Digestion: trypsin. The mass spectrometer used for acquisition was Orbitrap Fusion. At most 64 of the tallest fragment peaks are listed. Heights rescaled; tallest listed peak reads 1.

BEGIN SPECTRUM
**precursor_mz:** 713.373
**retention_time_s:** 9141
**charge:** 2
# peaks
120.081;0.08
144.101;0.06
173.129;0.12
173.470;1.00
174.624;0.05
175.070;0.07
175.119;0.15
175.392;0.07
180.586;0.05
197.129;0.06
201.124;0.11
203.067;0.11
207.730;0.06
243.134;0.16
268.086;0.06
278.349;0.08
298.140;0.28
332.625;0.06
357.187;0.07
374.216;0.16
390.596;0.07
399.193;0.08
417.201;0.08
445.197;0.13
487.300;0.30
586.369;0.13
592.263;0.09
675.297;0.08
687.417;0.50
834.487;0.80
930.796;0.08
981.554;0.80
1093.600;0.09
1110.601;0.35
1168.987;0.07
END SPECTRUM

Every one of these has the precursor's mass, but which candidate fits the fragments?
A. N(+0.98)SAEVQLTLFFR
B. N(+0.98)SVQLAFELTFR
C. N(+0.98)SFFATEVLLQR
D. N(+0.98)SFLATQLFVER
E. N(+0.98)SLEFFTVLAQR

E. How many b and y ions does each candidate match? 2 for A, 2 for B, 2 for C, 2 for D and 11 for E.

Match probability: 98%
Identified fragments:
y(1)	175.119
y(3)	374.216
y(4)	487.300
y(5)	586.369
y(6)	687.417
y(7)	834.487
y(8)	981.554
y(9)	1110.601
b(2)	203.067
b(4)	445.197
b(5)	592.263
y(3)-NH3	357.187
b(3)-H2O	298.140
a(2)	175.070
a(4)	417.201
internal SL-CO	173.129
internal SL	201.124
internal LE	243.134
F immonium	120.081